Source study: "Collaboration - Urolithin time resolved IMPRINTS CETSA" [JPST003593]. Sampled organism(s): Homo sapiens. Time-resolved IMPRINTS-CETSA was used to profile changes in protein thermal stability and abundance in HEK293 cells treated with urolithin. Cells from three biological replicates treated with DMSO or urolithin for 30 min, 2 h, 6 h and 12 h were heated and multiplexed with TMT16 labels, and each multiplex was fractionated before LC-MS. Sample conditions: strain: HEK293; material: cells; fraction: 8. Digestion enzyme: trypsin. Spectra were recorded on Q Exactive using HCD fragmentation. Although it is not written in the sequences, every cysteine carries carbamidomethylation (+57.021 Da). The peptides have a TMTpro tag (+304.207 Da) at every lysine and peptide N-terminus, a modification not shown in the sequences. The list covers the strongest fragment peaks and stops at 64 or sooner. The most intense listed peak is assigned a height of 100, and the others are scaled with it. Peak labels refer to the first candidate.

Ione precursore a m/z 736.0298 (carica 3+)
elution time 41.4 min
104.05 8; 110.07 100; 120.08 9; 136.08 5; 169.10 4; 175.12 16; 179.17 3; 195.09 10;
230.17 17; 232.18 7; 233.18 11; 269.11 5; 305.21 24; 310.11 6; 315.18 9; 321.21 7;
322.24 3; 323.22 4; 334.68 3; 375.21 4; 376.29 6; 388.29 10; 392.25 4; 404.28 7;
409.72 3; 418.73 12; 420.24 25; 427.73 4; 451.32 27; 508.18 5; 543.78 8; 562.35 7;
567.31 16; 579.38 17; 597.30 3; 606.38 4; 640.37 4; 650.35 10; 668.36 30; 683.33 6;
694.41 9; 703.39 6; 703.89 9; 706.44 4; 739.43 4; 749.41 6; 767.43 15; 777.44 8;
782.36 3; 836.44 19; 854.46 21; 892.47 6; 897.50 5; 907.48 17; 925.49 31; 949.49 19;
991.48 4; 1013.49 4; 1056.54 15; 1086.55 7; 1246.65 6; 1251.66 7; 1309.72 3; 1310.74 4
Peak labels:
451.32,y1 +K
579.38,y2 +Q
694.41,y3 +D
1013.49,y6 +GDM[Oxidation]
420.24,b1 +D
567.31,b2 +F
668.36,b3 +T
767.43,b4 +V
854.46,b5 +S
925.49,b6 +A
1056.54,b7 +M
597.30,b8++ +H
683.33,b10++ +GD
562.35,y2-NH3
777.44,y4-CH4SO
892.47,y5-CH4SO
949.49,y6-CH4SO
1086.55,y7-CH4SO
650.35,b3-H2O
749.41,b4-H2O
836.44,b5-H2O
907.48,b6-H2O
392.25,a1
640.37,a3
739.43,a4
897.50,a6
195.09,HG internal
269.11,MH internal
310.11,HGD internal
104.05,immonium M
110.07,immonium H
120.08,immonium F
305.21,intact tag
Candidate peptides:
- DFTVSAMHGDM[Oxidation]DQK (prob. 0.99)
Modified residues: oxidation on M11; Formula: C81[13C]14H150N20[15N]4O31S2; Theoretical neutral mass: 2205.0691 Da; Precursor error: -0.7 ppm; Intensity explained: 71%; Bonds covered: 12 of 13; Protein's organism: Homo sapiens; Neutral mass: 2205.068 Da; Order taken from the database: G9-D10